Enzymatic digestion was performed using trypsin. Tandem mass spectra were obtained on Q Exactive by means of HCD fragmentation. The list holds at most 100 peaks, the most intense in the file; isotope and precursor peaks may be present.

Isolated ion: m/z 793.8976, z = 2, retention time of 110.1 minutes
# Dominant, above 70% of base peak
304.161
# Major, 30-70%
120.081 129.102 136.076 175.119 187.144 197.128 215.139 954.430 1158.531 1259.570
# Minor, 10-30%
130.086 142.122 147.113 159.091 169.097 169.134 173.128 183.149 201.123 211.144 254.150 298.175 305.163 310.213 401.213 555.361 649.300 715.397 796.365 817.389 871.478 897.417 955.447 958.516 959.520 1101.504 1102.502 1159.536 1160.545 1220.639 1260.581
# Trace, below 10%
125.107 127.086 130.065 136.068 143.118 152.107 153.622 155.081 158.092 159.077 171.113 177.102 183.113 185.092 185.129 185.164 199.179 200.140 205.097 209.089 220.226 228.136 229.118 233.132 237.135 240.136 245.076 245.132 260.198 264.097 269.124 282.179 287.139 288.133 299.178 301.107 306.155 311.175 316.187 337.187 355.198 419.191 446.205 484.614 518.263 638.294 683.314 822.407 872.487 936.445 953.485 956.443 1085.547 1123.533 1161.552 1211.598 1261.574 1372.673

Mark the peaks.
- 175.12: y1 +R
- 304.16: y2 +E
- 419.19: y3 +D
- 518.26: y4 +V
- 649.30: y5 +M
- 796.37: y6 +F
- 897.42: y7 +T
- 954.43: y8 +G
- 1101.50: y9 +F
- 1158.53: y10 +G
- 1259.57: y11 +T
- 1372.67: y12 +L
- 215.14: b2 +IT
- 158.09: y1-NH3
- 287.14: y2-NH3
- 197.13: b2-H2O
- 310.21: b3-H2O
- 187.14: a2
- 159.08: TG internal
- 177.10: GF-CO internal
- 205.10: GF internal
- 245.08: DE internal
- 298.18: TLT-H2O internal
- 316.19: TLT internal
- 120.08: Imm-F
- 305.16: y2 iso1
- 1102.50: y9 iso1
- 1159.54: y10 iso1
- 1160.55: y10 iso2
- 1161.55: y10 iso3
- 1260.58: y11 iso1
- 1261.57: y11 iso2

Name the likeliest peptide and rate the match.
1. ITLTGFGTFMVDER 0.99

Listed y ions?
y1, y2, y3, y4, y5, y6, y7, y8, y9, y10, y11 and y12.

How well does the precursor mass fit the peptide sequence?
A theoretical m/z of 793.8978 puts the error at -0.2 ppm.